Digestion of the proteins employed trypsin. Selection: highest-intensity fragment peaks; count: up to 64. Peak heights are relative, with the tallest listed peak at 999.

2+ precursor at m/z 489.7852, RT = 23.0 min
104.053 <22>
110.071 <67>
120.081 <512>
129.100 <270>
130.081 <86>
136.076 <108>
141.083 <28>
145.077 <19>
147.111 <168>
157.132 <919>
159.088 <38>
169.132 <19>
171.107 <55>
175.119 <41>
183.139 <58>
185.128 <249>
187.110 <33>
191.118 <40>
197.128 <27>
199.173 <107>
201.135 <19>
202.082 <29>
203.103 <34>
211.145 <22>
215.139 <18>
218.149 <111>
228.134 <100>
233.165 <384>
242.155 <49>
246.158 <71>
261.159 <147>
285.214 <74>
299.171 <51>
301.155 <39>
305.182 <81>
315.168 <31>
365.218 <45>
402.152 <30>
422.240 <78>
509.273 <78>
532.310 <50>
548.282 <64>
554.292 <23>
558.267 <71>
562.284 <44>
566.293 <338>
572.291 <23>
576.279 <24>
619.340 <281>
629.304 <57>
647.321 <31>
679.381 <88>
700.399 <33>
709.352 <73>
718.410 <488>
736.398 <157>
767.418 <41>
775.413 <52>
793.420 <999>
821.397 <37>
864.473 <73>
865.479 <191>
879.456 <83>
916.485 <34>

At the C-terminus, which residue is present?
Lysine, K.

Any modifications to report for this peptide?
No, there is none to report.

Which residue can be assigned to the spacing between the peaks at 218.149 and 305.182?
The gap comes to 87.033. The residue that fits is serine (S), residue mass 87.032.

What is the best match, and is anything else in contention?
1) LFVSNLSAK	confident, 99%

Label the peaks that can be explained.
147.11,y1
218.15,y2
305.18,y3
532.31,y5
619.34,y6
718.41,y7
865.48,y8
261.16,b2
700.40,y7-H2O
233.17,a2
315.17,int SNL
120.08,immonium F

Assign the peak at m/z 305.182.
Identity of m/z 305.182: y3 - the last 3 residues (SAK), charge 1+.

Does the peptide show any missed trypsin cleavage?
No site was missed.